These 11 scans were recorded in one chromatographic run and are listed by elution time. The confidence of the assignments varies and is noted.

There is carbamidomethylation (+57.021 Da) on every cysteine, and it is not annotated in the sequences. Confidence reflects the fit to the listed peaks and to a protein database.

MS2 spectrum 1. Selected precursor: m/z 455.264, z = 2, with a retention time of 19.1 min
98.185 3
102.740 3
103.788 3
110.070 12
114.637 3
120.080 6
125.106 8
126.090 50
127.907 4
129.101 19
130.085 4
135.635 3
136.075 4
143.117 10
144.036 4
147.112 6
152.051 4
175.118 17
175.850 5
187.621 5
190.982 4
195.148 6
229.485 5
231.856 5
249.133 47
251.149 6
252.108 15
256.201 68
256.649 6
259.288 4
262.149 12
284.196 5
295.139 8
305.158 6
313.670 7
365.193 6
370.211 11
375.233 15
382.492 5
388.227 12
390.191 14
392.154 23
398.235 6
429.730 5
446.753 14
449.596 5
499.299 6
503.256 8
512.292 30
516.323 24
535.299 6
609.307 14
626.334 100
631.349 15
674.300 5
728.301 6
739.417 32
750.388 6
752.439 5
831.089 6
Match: [Acetyl]-KINHLSR
Match confidence: 55%
Other possibilities: K[Acetyl]INHLSR 35%
Same sequence; the site is what is uncertain.
Annotation (best match):
* 110.070 = immonium H
* 143.117 = a1
* 175.118 = y1
* 251.149 = int HL
* 252.108 = int NH
* 256.201 = a2
* 256.649 = y4++
* 262.149 = y2
* 284.196 = b2
* 305.158 = y5-NH3++
* 313.670 = y5++
* 365.193 = int INH
* 370.211 = y6++
* 375.233 = y3
* 398.235 = b3
* 446.753 = precursor-NH3++
* 512.292 = y4
* 535.299 = b4
* 609.307 = y5-NH3
* 626.334 = y5
* 631.349 = b5-NH3
* 739.417 = y6

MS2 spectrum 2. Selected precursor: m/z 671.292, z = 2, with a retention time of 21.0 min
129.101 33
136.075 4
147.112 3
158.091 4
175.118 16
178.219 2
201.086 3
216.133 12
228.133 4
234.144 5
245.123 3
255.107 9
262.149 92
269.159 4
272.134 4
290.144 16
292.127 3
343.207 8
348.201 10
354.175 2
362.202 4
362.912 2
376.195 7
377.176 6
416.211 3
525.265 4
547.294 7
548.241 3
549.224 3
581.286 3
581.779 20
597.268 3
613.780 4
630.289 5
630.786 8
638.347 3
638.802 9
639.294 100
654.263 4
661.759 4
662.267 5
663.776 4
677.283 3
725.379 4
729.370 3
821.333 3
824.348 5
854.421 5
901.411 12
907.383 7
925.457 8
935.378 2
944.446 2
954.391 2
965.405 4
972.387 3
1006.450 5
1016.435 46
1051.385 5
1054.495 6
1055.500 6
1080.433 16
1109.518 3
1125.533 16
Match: DRVM[Oxidation]FQGN[Deamidated]DSR
Match confidence: 75%
Other possibilities: DRVM[Oxidation]FQ[Deamidated]GNDSR 20%
Same sequence; the site is what is uncertain.
Annotation (best match):
* 158.091 = y1-NH3
* 175.118 = y1
* 245.123 = y2-NH3
* 255.107 = b2-NH3
* 262.149 = y2
* 272.134 = b2
* 343.207 = a3
* 354.175 = b3-NH3
* 377.176 = y3
* 549.224 = y5
* 581.779 = y10-CH4SO++
* 613.780 = y10++
* 639.294 = precursor-CH4SO++
* 677.283 = y6
* 824.348 = y7
* 901.411 = b8-CH4SO
* 907.383 = y8-CH4SO
* 965.405 = b8
* 1006.450 = y9-CH4SO
* 1016.435 = b9-CH4SO
* 1080.433 = b9

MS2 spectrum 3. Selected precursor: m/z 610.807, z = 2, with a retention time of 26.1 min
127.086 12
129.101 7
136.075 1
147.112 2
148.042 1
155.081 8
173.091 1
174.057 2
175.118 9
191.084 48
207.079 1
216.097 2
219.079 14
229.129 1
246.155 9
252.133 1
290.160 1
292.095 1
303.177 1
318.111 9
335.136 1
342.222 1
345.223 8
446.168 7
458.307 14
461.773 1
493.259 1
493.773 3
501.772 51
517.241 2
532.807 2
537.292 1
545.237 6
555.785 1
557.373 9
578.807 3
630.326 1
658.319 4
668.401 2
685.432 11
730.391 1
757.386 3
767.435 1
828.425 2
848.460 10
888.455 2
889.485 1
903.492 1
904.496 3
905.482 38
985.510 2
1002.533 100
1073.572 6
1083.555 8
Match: M[Oxidation]APGM[Dioxidation]QVLVAR
Match confidence: 90%
Molecular formula: C50H89N15O16S2 | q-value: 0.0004
Annotation:
* 155.081 = b2-CH4SO
* 175.118 = y1
* 191.084 = a2
* 219.079 = b2
* 229.129 = y2-NH3
* 246.155 = y2
* 252.133 = b3-CH4SO
* 292.095 = int M[Dioxidation]Q
* 318.111 = int PGM[Dioxidation]
* 345.223 = y3
* 446.168 = int PGM[Dioxidation]Q
* 458.307 = y4
* 493.259 = y9-NH3++
* 501.772 = y9++
* 537.292 = y10++
* 545.237 = int PGM[Dioxidation]QV
* 557.373 = y5
* 578.807 = precursor-CH4SO++
* 658.319 = int PGM[Dioxidation]QVL
* 668.401 = y6-NH3
* 685.432 = y6
* 848.460 = y7
* 888.455 = y8-NH3
* 905.482 = y8
* 985.510 = y9-NH3
* 1002.533 = y9
* 1073.572 = y10

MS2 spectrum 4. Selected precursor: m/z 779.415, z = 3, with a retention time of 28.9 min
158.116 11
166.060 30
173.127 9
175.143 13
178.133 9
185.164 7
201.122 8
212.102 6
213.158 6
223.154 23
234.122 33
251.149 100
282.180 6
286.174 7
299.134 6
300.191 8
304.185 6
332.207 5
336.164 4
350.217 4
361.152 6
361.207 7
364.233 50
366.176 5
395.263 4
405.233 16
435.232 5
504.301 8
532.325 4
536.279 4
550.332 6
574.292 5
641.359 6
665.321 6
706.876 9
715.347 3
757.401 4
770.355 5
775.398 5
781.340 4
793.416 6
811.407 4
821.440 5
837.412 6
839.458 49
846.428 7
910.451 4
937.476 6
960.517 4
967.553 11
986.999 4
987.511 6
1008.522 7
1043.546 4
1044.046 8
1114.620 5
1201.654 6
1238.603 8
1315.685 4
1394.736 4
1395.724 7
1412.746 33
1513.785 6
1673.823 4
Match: no peptide assigned

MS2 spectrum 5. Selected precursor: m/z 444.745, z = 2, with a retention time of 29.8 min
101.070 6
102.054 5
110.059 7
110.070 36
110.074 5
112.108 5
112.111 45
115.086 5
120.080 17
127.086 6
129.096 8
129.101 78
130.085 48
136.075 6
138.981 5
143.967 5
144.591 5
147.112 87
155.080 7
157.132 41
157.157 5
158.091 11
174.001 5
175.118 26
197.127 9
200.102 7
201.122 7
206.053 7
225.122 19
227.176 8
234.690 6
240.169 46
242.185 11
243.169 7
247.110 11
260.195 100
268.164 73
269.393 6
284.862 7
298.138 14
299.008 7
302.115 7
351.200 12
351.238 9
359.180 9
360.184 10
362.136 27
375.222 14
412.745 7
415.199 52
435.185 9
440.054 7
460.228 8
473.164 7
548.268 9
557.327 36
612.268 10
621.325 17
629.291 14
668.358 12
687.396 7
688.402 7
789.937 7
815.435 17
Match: [Delta:H(2)C(2)]-IQM[Oxidation]VDLK
Match confidence: 90%
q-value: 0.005
Annotation:
* 101.070 = immonium Q
* 112.111 = a1
* 129.101 = y1-H2O
* 130.085 = y1-NH3
* 147.112 = y1
* 240.169 = a2
* 242.185 = y2-H2O
* 243.169 = y2-NH3
* 247.110 = int M[Oxidation]V
* 260.195 = y2
* 268.164 = b2
* 351.200 = b3-CH4SO
* 362.136 = int M[Oxidation]VD
* 375.222 = y3
* 412.745 = precursor-CH4SO++
* 415.199 = b3
* 557.327 = y5-CH4SO
* 612.268 = b5-NH3
* 621.325 = y5
* 629.291 = b5

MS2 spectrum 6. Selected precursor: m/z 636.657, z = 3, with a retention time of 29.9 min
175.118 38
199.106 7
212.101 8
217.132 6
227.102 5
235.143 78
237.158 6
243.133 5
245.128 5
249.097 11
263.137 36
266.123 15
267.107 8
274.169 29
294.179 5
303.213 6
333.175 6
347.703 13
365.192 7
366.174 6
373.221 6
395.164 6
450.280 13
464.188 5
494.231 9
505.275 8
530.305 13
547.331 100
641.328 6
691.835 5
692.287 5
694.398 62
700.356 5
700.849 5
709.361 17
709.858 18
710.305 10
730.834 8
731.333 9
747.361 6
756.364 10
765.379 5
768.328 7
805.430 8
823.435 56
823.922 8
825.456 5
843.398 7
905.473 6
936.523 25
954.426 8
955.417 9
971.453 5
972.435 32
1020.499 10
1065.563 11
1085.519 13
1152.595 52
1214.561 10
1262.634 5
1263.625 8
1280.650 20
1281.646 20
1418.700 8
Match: YVVQHQ[Deamidated]SEIEFPFKR
Match confidence: 65%
Other possibilities: YVVQ[Deamidated]HQSEIEFPFKR 30%
Same sequence; the site is what is uncertain.
Annotation (best match):
* 175.118 = y1
* 217.132 = y3-NH3++
* 235.143 = a2
* 243.133 = int EI
* 245.128 = b2-H2O
* 263.137 = b2
* 266.123 = int QH
* 267.107 = int HQ[Deamidated]
* 274.169 = y4++
* 303.213 = y2
* 347.703 = y5++
* 365.192 = int VQH
* 373.221 = int PFK
* 395.164 = int QHQ[Deamidated]
* 450.280 = y3
* 494.231 = int VQHQ[Deamidated]
* 530.305 = y4-NH3
* 547.331 = y4
* 641.328 = y10++
* 694.398 = y5
* 700.849 = y11-H2O++
* 709.858 = y11++
* 756.364 = b6
* 805.430 = y6-H2O
* 823.435 = y6
* 843.398 = b7
* 936.523 = y7
* 954.426 = b8-H2O
* 955.417 = b8-NH3
* 972.435 = b8
* 1065.563 = y8
* 1085.519 = b9
* 1152.595 = y9
* 1214.561 = b10
* 1263.625 = y10-H2O
* 1281.646 = y10
* 1418.700 = y11

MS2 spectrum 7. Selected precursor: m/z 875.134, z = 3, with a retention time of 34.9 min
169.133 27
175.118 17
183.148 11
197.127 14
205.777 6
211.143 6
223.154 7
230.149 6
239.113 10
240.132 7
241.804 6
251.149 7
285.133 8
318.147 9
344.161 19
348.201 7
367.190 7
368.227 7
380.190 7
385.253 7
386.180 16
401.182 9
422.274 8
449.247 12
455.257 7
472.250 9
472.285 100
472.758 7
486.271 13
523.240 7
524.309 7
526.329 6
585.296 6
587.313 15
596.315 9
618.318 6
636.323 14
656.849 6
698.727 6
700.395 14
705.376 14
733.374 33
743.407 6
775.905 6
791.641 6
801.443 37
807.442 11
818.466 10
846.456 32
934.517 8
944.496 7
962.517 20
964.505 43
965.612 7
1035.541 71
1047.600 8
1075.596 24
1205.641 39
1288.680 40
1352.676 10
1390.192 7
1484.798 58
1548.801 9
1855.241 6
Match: KTPLHTFHIPVM[Oxidation]GLAYTIDSPIR
Match confidence: 99%
Molecular formula: C121H191N31O32S | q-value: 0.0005
Annotation:
* 169.133 = int PV-CO
* 175.118 = y1
* 183.148 = int PL-CO
* 197.127 = int PV
* 211.143 = int PL
* 223.154 = int LH-CO
* 230.149 = b2
* 239.113 = int HT
* 251.149 = int LH
* 285.133 = int FH
* 318.147 = int M[Oxidation]GL
* 344.161 = int PVM[Oxidation]
* 348.201 = int PLH
* 368.227 = y3-NH3
* 385.253 = y3
* 386.180 = int HTF
* 401.182 = int PVM[Oxidation]G
* 422.274 = b4-H2O
* 449.247 = int TPLH
* 455.257 = y4-NH3
* 472.285 = y4
* 472.758 = b8-H2O++
* 523.240 = int HTFH
* 587.313 = y5
* 596.315 = int PLHTF
* 700.395 = y6
* 733.374 = int PLHTFH
* 801.443 = y7
* 807.442 = b7-H2O
* 934.517 = a8
* 962.517 = b8
* 964.505 = y8
* 1035.541 = y9
* 1047.600 = a9
* 1075.596 = b9
* 1205.641 = y11
* 1288.680 = y12-CH4SO
* 1352.676 = y12
* 1484.798 = y14-CH4SO
* 1548.801 = y14

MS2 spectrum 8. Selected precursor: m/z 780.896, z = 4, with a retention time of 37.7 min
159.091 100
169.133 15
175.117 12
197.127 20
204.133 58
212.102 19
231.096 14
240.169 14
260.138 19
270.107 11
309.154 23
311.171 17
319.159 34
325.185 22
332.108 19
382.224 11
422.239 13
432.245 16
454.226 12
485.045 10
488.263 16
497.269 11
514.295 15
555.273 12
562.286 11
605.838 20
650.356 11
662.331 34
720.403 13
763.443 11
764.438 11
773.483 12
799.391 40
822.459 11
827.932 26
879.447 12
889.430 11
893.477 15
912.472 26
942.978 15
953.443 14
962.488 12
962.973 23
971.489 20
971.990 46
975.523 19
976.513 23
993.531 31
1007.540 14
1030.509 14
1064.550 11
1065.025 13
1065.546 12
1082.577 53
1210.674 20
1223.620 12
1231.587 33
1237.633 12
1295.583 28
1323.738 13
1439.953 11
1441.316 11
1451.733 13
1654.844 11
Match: [Delta:H(2)C(2)]-LGNKPNLETWGTESEDLKGILHTEIDGK
Match confidence: 85%
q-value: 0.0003
Annotation:
* 159.091 = immonium W
* 169.133 = a2
* 197.127 = b2
* 204.133 = y2
* 212.102 = int PN
* 231.096 = int ET
* 311.171 = b3
* 319.159 = y3
* 325.185 = int PNL
* 332.108 = int SED
* 382.224 = b7++
* 422.239 = b4-NH3
* 432.245 = y4
* 454.226 = int PNLE
* 488.263 = b9-H2O++
* 497.269 = b9++
* 555.273 = int PNLET
* 605.838 = y11++
* 650.356 = b6
* 662.331 = y6
* 763.443 = b7
* 799.391 = y7
* 827.932 = y15++
* 912.472 = y8
* 942.978 = y17++
* 962.488 = y18-H2O++
* 962.973 = y18-NH3++
* 971.489 = y18++
* 975.523 = b9-H2O
* 976.513 = b9-NH3
* 993.531 = b9
* 1007.540 = y9-H2O
* 1065.546 = y10-NH3
* 1082.577 = y10
* 1210.674 = y11
* 1654.844 = y15

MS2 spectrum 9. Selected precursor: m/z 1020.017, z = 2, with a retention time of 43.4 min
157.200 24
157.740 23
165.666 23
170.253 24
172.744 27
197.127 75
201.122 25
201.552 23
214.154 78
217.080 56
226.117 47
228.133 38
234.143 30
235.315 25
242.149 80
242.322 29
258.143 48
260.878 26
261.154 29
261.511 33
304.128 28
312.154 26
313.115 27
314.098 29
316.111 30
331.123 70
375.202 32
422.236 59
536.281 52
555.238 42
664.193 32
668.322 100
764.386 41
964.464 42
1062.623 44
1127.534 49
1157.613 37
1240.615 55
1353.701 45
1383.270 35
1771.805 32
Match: QLSEN[Deamidated]LIIYAEDLNFQK
Match confidence: 60%
Other possibilities: QLSENLIIYAEDLNFQK selected as M+1 15%; Q[Deamidated]LSENLIIYAEDLNFQK 10%
The 1 Da shift has two readings: isotope or deamidation.
Annotation (best match):
* 201.122 = int LS
* 214.154 = a2
* 217.080 = int SE
* 228.133 = int LN
* 242.149 = b2
* 258.143 = y2-NH3
* 312.154 = b3-NH3
* 316.111 = int AED
* 375.202 = int LNF
* 422.236 = y3
* 536.281 = y4
* 555.238 = b5-H2O
* 668.322 = b6-H2O
* 764.386 = y6
* 964.464 = y8
* 1127.534 = y9
* 1240.615 = y10
* 1353.701 = y11

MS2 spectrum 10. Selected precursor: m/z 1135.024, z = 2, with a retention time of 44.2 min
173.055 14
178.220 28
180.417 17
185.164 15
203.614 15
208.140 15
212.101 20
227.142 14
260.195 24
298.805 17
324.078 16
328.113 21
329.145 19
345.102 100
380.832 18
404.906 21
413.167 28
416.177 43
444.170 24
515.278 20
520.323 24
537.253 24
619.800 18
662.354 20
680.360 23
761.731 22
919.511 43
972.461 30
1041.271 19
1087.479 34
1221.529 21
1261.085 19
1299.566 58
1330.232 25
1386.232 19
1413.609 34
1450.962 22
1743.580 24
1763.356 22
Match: DGGDVISLVNPDDYEGM[Dioxidation]TVLK
Match confidence: 40%
Annotation:
* 173.055 = b2
* 260.195 = y2
* 328.113 = int PDD
* 329.145 = int GGDV
* 345.102 = b4
* 416.177 = a5
* 444.170 = b5
* 662.354 = y6-H2O
* 680.360 = y6
* 972.461 = y8
* 1087.479 = y9
* 1299.566 = y11
* 1413.609 = y12

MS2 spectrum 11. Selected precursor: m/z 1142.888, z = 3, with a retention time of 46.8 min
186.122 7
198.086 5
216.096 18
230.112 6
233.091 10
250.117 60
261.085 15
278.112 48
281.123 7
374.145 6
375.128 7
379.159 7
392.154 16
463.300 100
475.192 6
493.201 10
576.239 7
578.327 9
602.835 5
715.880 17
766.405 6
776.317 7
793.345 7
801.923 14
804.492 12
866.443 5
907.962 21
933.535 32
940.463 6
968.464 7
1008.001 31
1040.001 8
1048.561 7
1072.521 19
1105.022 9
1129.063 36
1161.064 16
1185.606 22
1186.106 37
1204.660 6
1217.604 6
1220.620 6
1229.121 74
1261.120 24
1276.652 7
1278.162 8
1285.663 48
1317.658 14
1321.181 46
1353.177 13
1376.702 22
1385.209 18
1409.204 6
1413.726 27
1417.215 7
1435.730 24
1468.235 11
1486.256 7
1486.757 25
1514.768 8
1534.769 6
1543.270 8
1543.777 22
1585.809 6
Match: NYNTTQALSIIEAEM[Oxidation]EATPERDEILDFIR[Dimethyl]
Match confidence: 90%
Molecular formula: C148H236N38O53S | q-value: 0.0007
Annotation:
* 186.122 = y1-NH3
* 198.086 = int NT-H2O
* 216.096 = int NT
* 230.112 = int TQ
* 250.117 = a2
* 261.085 = b2-NH3
* 278.112 = b2
* 374.145 = b3-H2O
* 375.128 = b3-NH3
* 379.159 = int YNT
* 392.154 = b3
* 463.300 = y3
* 475.192 = b4-H2O
* 493.201 = b4
* 576.239 = b5-H2O
* 578.327 = y4
* 602.835 = y9++
* 715.880 = y11++
* 766.405 = y12++
* 776.317 = b7-NH3
* 793.345 = b7
* 801.923 = y13++
* 804.492 = y6
* 866.443 = y14++
* 933.535 = y7
* 1008.001 = y17-CH4SO++
* 1040.001 = y17++
* 1048.561 = y8
* 1129.063 = y19-CH4SO++
* 1161.064 = y19++
* 1185.606 = y20-CH4SO++
* 1186.106 = y20-CH4SO++ iso1
* 1204.660 = y9
* 1217.604 = y20++
* 1229.121 = y21-CH4SO++
* 1261.120 = y21++
* 1285.663 = y22-CH4SO++
* 1317.658 = y22++
* 1321.181 = y23-CH4SO++
* 1353.177 = y23++
* 1385.209 = y24-CH4SO++
* 1413.726 = y11-NH3
* 1417.215 = y24++
* 1514.768 = y12-NH3
* 1585.809 = y13-NH3

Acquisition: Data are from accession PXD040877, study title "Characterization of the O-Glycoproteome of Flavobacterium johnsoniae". The analysed material came from Flavobacterium johnsoniae UW101. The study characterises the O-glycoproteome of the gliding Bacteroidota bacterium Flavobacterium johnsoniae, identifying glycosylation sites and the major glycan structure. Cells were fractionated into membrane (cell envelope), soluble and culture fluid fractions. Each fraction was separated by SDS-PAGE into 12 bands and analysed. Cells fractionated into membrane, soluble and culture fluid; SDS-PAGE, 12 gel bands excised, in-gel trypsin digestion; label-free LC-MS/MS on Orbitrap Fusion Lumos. Recorded for this sample: strain: UW101; material: soluble fraction; extract: SDS-PAGE gel bands, trypsin digest. For digestion, trypsin was used. Data were collected on Orbitrap Fusion Lumos.